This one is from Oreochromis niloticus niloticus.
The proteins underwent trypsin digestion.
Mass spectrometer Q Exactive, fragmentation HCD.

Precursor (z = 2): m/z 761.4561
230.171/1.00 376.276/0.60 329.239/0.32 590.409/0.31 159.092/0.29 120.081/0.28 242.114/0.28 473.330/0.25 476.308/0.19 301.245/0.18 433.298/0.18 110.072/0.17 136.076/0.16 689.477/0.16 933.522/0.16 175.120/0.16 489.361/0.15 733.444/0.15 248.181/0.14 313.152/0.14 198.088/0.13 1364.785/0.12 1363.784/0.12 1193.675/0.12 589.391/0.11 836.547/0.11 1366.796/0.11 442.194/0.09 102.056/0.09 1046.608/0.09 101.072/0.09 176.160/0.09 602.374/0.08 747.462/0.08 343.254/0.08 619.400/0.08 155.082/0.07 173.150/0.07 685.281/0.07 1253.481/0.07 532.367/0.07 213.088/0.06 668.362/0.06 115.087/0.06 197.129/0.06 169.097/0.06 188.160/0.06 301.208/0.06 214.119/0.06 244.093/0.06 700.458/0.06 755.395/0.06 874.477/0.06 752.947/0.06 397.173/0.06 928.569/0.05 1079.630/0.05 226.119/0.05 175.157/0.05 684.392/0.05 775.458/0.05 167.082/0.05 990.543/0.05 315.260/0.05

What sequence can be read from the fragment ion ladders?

Precursor m/z 761.4561, charge 2+, neutral mass 1520.898 Da.

Here is the y series, read from the C-terminus and starting from water plus a proton (19.018):
y1 376.276: +357.258 = K(+229.16)
y2 433.298: +57.022 = G
y3 532.367: +99.069 = V
y4 619.400: +87.033 = S
y5 747.462: +128.062 = Q
y? 933.522: +186.060 = a gap, perhaps W, or A + D, or E + G
y? 1046.608: +113.086 = L/I
y? 1193.675: +147.067 = F
How far from the last y ion to MH+? 328.23 = V with the terminal +229.16

b series, N-terminal end first, starting from the mass of a proton (1.007):
b1 329.239: +328.232 = V with the terminal +229.16
b2 476.308: +147.069 = F
b3 589.391: +113.083 = L/I
b? 775.458: +186.067 = a gap, perhaps W, or A + D, or E + G
b? 990.543: +215.085 = a gap, perhaps N + T, or Q + S
From: last b ion; to: whole peptide (MH+ - H2O); difference: 513.35 = a gap, perhaps K(+229.16) + R

That gives [+229.1629]-VFL[gap 186.067]QSVGK[+229.1629]; these steps do not settle the rest. Each L may be isoleucine.

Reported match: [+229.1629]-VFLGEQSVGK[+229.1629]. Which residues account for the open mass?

The gap of 186.067 is GE, calculated 186.064.
Its calculated mass is 1520.897 Da, and the precursor gives 1520.898.

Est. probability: 0.99
Fragment ions: 101.072 imm Q | 102.056 imm E | 120.081 imm F | 230.171 intact tag | 301.245 a1 | 329.239 b1 | 376.276 y1 | 433.298 y2 | 476.308 b2 | 532.367 y3 | 589.391 b3 | 602.374 y4-NH3 | 619.400 y4 | 747.462 y5 | 752.947 prec-NH3 2+ | 775.458 b5 | 933.522 y7 | 990.543 b7 | 1046.608 y8 | 1193.675 y9